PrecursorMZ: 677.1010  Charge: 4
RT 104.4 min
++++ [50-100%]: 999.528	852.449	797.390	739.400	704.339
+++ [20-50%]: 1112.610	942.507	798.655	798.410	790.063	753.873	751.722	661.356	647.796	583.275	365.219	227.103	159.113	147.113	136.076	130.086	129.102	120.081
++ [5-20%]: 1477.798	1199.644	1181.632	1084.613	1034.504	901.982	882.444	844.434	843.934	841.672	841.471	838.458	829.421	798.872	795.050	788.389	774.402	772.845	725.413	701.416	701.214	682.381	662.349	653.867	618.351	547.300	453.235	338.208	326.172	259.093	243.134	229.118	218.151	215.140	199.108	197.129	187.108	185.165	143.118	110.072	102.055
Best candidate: (-17.03)-QLLDYRGLGISVLEMSHRSSDFAK - secure, 99%
Modified residues: cyclisation to pyroglutamate on the N-terminus; Elemental formula: C119H189N33O37S; Theoretical neutral mass: 2704.3643 Da; Precursor mass error: +3.9 ppm; Backbone bonds with an ion: 14 of 23; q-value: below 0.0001; Protein: Phosphoserine aminotransferase (Psat1, Q99K85); Protein positions: 28-51; Taxon: Mus musculus
What each peak is: 704.339 is y12++ | 797.390 is y14++ | 999.528 is b9 | 647.796 is y11++ | 129.102 is y1-H2O | 147.113 is y1 | 159.113 is int. SV-CO | 753.873 is y13++ | 120.081 is immonium F | 790.063 is y21+++ | 583.275 is y10++ | 365.219 is y3 | 136.076 is immonium Y | 751.722 is y20+++ | 942.507 is b8 | 1112.610 is b10 | 130.086 is y1-NH3 | 102.055 is immonium E | 187.108 is int. SV | 197.129 is a2 | 829.421 is b7 | 882.444 is y16++ | 110.072 is immonium H | 1181.632 is b11-H2O | 1199.644 is b11 | 218.151 is y2 | 1084.613 is a10 | 788.389 is y14-H2O++ | 453.235 is b4 | 229.118 is int. LD | 243.134 is int. LE | 338.208 is b3 | 215.140 is int. LE-CO | 1034.504 is y9

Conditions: The sample comes from Mus musculus. Sample details: strain: C57BL/10J; extract: SDS lysate, MED FASP LysC and trypsin digest. The digest was prepared with trypsin. Mass spectrometer Q Exactive HF, fragmentation HCD.